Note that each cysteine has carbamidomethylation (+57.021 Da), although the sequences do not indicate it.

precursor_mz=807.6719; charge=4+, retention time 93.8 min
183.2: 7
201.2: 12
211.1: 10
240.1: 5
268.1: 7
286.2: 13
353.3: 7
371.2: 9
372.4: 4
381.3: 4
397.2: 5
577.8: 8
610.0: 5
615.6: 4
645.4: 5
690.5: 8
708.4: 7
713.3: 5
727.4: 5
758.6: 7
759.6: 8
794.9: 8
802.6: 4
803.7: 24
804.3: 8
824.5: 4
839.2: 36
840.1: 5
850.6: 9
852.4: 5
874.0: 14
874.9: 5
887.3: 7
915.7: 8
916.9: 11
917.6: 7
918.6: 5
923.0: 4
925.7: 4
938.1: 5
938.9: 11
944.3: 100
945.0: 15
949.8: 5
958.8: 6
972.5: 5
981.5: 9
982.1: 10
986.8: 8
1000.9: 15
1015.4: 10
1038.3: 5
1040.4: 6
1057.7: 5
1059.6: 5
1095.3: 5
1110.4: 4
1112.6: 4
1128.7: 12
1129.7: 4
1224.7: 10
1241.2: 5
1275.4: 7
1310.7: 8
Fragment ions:
mz,ion
802.6,y8
915.7,y9 +L
1057.7,y11 +AA
1128.7,y12 +A
690.5,y14++ +HN
1110.4,y22++
850.6,y25+++ +TLD
874.0,y26+++ +A
944.3,y28+++ +PL
1000.9,y30+++ +GL
286.2,b3 +EVG
727.4,y7-H2O
211.1,b2-H2O
268.1,b3-H2O
381.3,b4-H2O
201.2,a2
371.2,a4
981.5,a10 or y29+++
1129.7,y12 M+1
Putative peptide: EVGLPLATLDDLRGGDPEHNAAALGAVLEGTR [99%]
Theoretical neutral mass: 3226.6582 Da
Share of listed intensity explained: 43%
Backbone bonds with an ion: 11 of 31
Protein: Anthranilate phosphoribosyltransferase (trpD, A9W900)
Protein positions: 253-284
Protein's organism: Methylorubrum extorquens
Residues the ladder does not order: E1-V2, P5-L6, T8-D10, D11-E18, H19-N20, G25-R32

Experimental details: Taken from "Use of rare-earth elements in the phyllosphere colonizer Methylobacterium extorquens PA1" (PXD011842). The sample was obtained from Methylorubrum extorquens PA1. Sample details: strain: PA1; material: bacterial cells. Digestion of the proteins employed trypsin. Run on Orbitrap Fusion, fragmented with HCD. MS2 resolution: low (0.5 m/z tolerance).